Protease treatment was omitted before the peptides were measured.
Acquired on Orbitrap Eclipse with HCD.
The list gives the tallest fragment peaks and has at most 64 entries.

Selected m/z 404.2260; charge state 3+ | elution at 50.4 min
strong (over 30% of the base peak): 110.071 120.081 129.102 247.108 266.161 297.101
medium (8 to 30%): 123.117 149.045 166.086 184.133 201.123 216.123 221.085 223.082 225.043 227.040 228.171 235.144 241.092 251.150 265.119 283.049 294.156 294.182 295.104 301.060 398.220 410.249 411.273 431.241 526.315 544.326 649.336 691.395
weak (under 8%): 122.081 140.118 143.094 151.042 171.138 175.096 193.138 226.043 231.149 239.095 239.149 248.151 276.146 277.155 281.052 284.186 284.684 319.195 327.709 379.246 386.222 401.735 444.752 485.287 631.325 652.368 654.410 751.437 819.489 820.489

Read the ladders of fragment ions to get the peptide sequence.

The 3+ precursor at m/z 404.2260 corresponds to a neutral mass of 1209.656 Da.

y-ion series, C-terminus onward, starting at 19.018 (water plus a proton):
y1 166.086: +147.068 = F
y2 294.182: +128.096 = K
y3 431.241: +137.059 = H
y4 544.326: +113.085 = L/I
y5 691.395: +147.069 = F
y6 819.489: +128.094 = K
How far from the last y ion to MH+? 391.17 = an unassigned stretch

What the steps support is [gap 391.17]KFLHKF; they leave the rest open. L stands for leucine or isoleucine, which have the same mass.

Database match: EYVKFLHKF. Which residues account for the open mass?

EYV weighs 391.174, for the gap of 391.17.
Total: 1209.655 Da calculated, 1209.656 Da from the precursor.

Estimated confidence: 99%
Assigned peaks: 110.071 [H immonium], 120.081 [F immonium], 166.086 [y1], 216.123 [y3^2+], 265.119 [a2], 277.155 [y2-NH3], 294.182 [y2], 379.246 [int LHK], 398.220 [p-H2O^3+], 401.735 [y6-NH3^2+], 410.249 [y6^2+], 431.241 [y3], 526.315 [y4-H2O], 544.326 [y4], 649.336 [b5-H2O], 691.395 [y5], 819.489 [y6], 820.489 [y6 isotope]